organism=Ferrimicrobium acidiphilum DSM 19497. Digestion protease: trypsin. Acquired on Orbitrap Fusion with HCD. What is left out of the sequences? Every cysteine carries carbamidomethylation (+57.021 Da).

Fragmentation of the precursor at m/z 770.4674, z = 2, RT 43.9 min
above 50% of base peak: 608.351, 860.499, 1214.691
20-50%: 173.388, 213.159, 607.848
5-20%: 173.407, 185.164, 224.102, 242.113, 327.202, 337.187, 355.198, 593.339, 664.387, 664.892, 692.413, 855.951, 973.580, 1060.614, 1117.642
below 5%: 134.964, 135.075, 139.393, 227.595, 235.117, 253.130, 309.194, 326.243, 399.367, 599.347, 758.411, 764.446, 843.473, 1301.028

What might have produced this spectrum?
#1 VLIPGSLPAVFTGLR, probability 99%

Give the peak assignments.
593.339 -> y5 | 692.413 -> y6 | 860.499 -> y8 | 973.580 -> y9 | 1060.614 -> y10 | 1117.642 -> y11 | 1214.691 -> y12 | 607.848 -> y12++ | 664.387 -> y13++ | 213.159 -> b2 | 326.243 -> b3 | 843.473 -> y8-NH3 | 185.164 -> a2 | 224.102 -> int(PGS-H2O) | 242.113 -> int(PGS) | 355.198 -> int(IPGS) | 608.351 -> y12++ iso1 | 664.892 -> y13++ iso1

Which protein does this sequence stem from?
Putative aliphatic sulfonates transport permease protein SsuC (ssuC, A0A0D8FUH1), residues 190 to 204.